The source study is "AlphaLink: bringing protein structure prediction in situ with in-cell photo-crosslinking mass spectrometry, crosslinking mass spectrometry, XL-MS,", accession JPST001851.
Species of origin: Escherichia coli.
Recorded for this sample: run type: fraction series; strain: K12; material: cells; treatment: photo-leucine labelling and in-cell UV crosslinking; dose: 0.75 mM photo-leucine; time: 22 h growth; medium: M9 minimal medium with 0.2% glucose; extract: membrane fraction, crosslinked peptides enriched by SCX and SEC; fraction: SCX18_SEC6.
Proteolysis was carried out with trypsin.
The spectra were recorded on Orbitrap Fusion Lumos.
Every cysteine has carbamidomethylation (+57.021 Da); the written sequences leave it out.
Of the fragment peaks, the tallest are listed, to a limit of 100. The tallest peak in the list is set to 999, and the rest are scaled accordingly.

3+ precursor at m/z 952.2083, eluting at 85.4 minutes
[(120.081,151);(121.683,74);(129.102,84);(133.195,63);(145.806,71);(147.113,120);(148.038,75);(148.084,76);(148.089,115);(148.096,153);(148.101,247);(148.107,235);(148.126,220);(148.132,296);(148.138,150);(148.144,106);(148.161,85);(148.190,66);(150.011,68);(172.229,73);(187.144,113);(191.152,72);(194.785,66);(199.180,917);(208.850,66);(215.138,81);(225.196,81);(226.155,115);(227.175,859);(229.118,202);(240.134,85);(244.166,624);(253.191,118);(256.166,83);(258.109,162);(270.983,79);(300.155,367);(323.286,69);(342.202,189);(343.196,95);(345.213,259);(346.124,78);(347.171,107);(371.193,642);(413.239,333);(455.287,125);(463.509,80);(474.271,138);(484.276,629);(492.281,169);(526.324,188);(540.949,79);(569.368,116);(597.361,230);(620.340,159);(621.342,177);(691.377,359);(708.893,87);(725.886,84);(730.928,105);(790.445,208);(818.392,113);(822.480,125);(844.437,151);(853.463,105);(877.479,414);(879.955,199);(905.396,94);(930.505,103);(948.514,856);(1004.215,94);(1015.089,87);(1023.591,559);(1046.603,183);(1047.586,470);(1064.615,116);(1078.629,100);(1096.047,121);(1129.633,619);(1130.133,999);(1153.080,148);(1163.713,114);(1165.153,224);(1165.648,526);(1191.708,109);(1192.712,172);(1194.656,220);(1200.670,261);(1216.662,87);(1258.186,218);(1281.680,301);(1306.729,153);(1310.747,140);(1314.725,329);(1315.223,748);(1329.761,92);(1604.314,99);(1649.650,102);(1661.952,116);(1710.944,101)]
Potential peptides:
- LILDAAPDLRIPATISFVASVAQFTPK: high, 99%
Molecular formula: C133H216N32O37
Precursor error: +0.9 ppm
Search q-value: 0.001
Protein's organism: Escherichia coli
Labelled peaks:
y1 147.113
y2 244.166
y3 345.213
y4 492.281
y5 620.340
y6 691.377
y7 790.445
y8 877.479
y9 948.514
y10 1047.586
y11 1194.656
y12 1281.680
y19++ 1023.591
y21++ 1129.633
y22++ 1165.153
y23++ 1200.670
y24++ 1258.186
y25++ 1314.725
b2 227.175
b4 455.287
b5 526.324
b6 597.361
b10 1078.629
b11 1191.708
b14++ 730.928
y1-H2O 129.102
y2-H2O 226.155
y4-H2O 474.271
y9-H2O 930.505
a2 199.180
a6 569.368
a11 1163.713
int. TI-CO 187.144
int. TI 215.138
int. LD 229.118
int. AAP 240.134
int. DAA 258.109
int. LDA 300.155
int. ILD 342.202
int. AQF 347.171
int. LDAA 371.193
int. ILDA 413.239
imm. F 120.081
y21++ 13C 1130.133
y22++ 13C 1165.648
y25++ 13C 1315.223